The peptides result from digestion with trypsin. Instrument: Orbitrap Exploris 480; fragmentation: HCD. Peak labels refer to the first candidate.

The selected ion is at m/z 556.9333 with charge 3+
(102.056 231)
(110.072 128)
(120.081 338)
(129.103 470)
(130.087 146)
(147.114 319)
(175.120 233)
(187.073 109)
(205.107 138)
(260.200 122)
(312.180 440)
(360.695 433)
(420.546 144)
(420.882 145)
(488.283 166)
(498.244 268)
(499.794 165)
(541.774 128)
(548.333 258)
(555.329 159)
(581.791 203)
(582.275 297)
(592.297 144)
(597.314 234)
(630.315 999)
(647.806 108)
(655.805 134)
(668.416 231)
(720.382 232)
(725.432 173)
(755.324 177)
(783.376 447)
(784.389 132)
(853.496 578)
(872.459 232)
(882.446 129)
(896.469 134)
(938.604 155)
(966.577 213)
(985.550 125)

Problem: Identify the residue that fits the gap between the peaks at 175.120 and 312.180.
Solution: Peak-to-peak difference 137.060; matches histidine (H), residue mass 137.059.

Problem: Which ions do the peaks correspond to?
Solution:
y7 783.376
y2 312.180
y4 498.244
y5 597.314
y1 175.120
imm E 102.056
b7-H2O 755.324
y11^2+ 592.297
y8 896.469
y10^2+ 541.774
imm H 110.072
y12-H2O^2+ 647.806

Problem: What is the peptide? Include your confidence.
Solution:
  QDLETGELGEVADHR (prob. 0.99)
Probably co-isolated: RVEGLLGQIK/2 at m/z 556.85, with y1 147.114, y2 260.200, b5 555.329, b6 668.416, b7 725.432, b8 853.496, b9 966.577